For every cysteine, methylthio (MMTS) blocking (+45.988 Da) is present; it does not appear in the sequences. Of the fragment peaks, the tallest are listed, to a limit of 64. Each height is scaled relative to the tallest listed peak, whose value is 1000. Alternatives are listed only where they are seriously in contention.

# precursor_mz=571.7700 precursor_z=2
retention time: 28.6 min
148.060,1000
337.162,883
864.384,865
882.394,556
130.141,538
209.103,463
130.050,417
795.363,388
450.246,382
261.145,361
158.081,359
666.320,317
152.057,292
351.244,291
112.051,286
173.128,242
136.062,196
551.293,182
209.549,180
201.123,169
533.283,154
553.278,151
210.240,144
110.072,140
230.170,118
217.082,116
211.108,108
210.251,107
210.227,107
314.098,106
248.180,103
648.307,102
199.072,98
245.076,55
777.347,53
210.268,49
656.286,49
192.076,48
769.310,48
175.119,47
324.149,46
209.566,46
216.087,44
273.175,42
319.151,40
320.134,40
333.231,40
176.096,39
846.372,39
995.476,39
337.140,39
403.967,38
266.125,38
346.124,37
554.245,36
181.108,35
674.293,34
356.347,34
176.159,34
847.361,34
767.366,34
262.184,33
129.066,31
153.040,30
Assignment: AHQITDESLE
Chance of being right: 99%
PTMs: none
Precursor mass error: +0.3 ppm
Share of listed intensity explained: 65%
Cleavages seen: 8 of 9
Protein match: Synaptosomal-associated protein 23 (SNAP23, O00161)
Protein's organism: Homo sapiens
Observed mass: 1141.525 Da
Residues the ladder does not order: A1-H2
Peak identities: 110.072 [imm(H)] | 130.050 [y1-H2O] | 148.060 [y1] | 173.128 [internal SL-CO] | 181.108 [a2] | 199.072 [internal TD-H2O] | 201.123 [internal SL] | 209.103 [b2] | 217.082 [internal TD] | 245.076 [internal DE] | 261.145 [y2] | 266.125 [internal HQ] | 319.151 [b3-H2O] | 320.134 [b3-NH3] | 337.162 [b3] | 346.124 [internal TDE] | 450.246 [b4] | 533.283 [b5-H2O] | 551.293 [b5] | 648.307 [b6-H2O] | 666.320 [b6] | 767.366 [a7] | 777.347 [b7-H2O] | 795.363 [b7] | 864.384 [b8-H2O] | 882.394 [b8] | 995.476 [b9]

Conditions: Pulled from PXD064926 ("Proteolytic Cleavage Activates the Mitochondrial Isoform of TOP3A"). This sample is of Homo sapiens origin. The enzyme used for digestion was trypsin. Spectra were acquired by HCD fragmentation.